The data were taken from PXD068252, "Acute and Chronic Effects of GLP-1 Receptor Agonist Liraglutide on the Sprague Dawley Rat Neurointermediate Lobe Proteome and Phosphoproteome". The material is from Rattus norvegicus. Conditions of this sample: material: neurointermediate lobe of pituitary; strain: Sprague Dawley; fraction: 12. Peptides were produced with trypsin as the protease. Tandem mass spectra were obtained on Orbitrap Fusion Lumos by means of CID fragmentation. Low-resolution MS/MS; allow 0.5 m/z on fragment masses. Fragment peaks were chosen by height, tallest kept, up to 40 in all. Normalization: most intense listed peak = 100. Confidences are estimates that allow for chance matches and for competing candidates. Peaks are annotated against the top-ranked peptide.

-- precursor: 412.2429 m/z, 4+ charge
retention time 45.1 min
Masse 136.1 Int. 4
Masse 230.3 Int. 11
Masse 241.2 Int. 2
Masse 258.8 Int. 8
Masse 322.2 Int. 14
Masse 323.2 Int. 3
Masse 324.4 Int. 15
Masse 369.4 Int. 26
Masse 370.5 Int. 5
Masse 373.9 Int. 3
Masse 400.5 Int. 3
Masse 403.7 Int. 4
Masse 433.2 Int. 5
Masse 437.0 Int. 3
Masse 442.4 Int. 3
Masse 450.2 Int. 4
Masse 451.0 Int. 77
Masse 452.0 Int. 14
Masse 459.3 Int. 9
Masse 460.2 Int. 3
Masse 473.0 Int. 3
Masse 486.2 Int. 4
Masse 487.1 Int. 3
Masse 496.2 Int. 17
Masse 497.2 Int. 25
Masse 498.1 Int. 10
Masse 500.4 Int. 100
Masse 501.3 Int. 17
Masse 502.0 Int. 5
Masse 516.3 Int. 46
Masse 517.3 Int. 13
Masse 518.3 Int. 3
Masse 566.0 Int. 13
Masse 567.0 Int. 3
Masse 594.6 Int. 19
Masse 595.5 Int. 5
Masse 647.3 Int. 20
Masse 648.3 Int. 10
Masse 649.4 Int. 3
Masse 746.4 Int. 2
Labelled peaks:
322.2: y2+
459.3: y3+
230.3: y3++
516.3: y4+
258.8: y4++
647.3: y5+
324.4: y5++
746.4: y6+
373.9: y6++
369.4: b1++
451.0: b2++
500.4: b3++
566.0: b4++
594.6: b5++
136.1: Y immonium
460.2: y3+ M+1
517.3: y4+ M+1
648.3: y5+ M+1
Sequence: [+304.2071]-K[+304.2071]YVMGHFR (0.99)
PTMs: a TMTpro tag on the N-terminus and a TMTpro tag on K1
Precursor error: +0.3 ppm
Bonds covered: 6 of 7
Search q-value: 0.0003
Organism: Rattus norvegicus
Precursor neutral mass: 1644.942 Da